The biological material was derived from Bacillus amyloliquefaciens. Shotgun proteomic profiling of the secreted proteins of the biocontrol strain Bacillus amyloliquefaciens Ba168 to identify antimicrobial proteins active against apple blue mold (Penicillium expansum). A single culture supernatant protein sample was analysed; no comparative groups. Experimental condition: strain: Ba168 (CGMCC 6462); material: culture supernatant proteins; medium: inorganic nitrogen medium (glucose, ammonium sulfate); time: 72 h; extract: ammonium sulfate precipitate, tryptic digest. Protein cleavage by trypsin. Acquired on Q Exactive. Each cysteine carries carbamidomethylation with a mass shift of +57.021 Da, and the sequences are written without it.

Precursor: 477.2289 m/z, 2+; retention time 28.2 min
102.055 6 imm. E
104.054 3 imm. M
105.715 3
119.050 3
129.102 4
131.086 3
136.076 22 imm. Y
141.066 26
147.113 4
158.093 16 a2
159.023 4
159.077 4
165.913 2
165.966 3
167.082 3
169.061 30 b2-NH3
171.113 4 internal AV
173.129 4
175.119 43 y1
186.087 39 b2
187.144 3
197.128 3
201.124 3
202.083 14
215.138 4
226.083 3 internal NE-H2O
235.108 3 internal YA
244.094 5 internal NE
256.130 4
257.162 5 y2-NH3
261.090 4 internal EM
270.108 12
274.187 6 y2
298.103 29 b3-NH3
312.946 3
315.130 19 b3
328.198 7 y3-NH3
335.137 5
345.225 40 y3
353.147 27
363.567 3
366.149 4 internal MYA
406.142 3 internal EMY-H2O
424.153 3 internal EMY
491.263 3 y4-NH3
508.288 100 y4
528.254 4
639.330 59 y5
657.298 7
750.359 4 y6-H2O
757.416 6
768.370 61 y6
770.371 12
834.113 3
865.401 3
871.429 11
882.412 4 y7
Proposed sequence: ANEMYAVR (very strong, 99%)
Chemical formula: C40H64N12O13S
Bond coverage: 7 of 7
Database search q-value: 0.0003
Observed mass: 952.443 Da
Order not fixed by the main ion series: none